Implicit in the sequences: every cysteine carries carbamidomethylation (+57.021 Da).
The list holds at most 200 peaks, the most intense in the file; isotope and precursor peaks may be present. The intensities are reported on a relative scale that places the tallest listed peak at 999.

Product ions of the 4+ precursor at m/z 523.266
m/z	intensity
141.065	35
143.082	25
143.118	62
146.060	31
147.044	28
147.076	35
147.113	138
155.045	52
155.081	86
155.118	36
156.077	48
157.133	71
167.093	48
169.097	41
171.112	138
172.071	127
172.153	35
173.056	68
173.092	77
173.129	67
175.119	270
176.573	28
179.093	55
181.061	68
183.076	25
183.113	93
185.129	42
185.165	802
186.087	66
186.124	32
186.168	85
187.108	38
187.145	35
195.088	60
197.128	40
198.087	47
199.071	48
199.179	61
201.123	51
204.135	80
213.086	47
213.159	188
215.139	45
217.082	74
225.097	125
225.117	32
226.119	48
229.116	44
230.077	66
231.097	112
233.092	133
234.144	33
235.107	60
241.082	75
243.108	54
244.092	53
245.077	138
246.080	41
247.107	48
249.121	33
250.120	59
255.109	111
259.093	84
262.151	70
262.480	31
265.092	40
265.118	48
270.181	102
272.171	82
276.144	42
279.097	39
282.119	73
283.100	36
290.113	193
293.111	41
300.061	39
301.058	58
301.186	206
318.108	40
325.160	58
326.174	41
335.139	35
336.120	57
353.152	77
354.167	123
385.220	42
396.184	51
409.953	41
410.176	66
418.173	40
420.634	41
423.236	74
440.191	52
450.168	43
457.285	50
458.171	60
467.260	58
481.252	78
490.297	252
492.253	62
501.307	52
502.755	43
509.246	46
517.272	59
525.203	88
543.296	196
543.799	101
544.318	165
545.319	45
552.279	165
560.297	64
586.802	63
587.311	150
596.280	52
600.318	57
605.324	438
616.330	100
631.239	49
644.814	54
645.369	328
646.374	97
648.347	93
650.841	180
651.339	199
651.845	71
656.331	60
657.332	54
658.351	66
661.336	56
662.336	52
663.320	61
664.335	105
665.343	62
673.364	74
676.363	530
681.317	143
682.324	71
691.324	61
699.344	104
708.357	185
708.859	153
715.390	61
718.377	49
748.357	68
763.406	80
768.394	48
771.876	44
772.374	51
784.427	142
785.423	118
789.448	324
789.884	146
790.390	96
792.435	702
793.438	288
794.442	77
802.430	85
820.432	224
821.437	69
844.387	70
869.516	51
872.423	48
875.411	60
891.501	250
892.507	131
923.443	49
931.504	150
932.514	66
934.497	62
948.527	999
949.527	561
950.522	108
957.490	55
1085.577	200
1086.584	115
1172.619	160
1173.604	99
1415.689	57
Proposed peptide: VLGAGNYDGASHGVFTSRPGK
Confidence in the match: 99%
PTMs: none
Chemical formula: C91H140N28O29
Theoretical neutral mass: 2089.0341 Da
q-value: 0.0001
Source protein: Catalase-peroxidase (katG, A0A175WC99)
Residues: 635-655
Protein's organism: Madurella mycetomatis
Observed mass: 2089.035 Da
Order not fixed by the main ion series: G5-N6, G9-A10
Peak annotations:
143.118  int. LG-CO
147.113  y1
155.081  int. PG
167.093  int. HG-CO
171.112  int. LG
172.071  int. GN
173.056  int. DG
185.165  a2
186.087  int. GAG
186.124  y2-H2O
186.168  a2 13C
187.108  y2-NH3
195.088  int. HG
204.135  y2
213.159  b2
225.097  int. SH
243.108  int. AGN
244.092  int. DGA
249.121  int. FT
270.181  b3
279.097  int. YD
282.119  int. SHG
301.186  y3
336.120  int. YDG
457.285  y4
492.253  int. FTSR
543.296  y10++
543.799  y10++ 13C
544.318  y5
545.319  y5 13C
586.802  y11++
645.369  y6
646.374  y6 13C
650.841  y13++
651.339  y13++ 13C
651.845  y13++ 13C2
664.335  y20+++
699.344  y14-H2O++
708.357  y14++
708.859  y14++ 13C
772.374  b8-H2O
789.884  y15++
790.390  y15++ 13C
792.435  y7
793.438  y7 13C
794.442  y7 13C2
875.411  y17++
891.501  y8
892.507  y8 13C
931.504  y9-NH3
932.514  y9-NH3 13C
948.527  y9
949.527  y9 13C
950.522  y9 13C2
1085.577  y10
1086.584  y10 13C
1172.619  y11
1415.689  y14

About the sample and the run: Species: Madurella mycetomatis. Conditions of this sample: strain: MM55; material: mycelia; treatment: iron limitation; time: 7 days; medium: iron-deplete yeast nitrogen base with glucose and glutamine, pH 6.5; extract: SDS lysate, FASP tryptic digest. Proteolysis was carried out with trypsin. Instrument used: Q Exactive. Fragmentation used: HCD.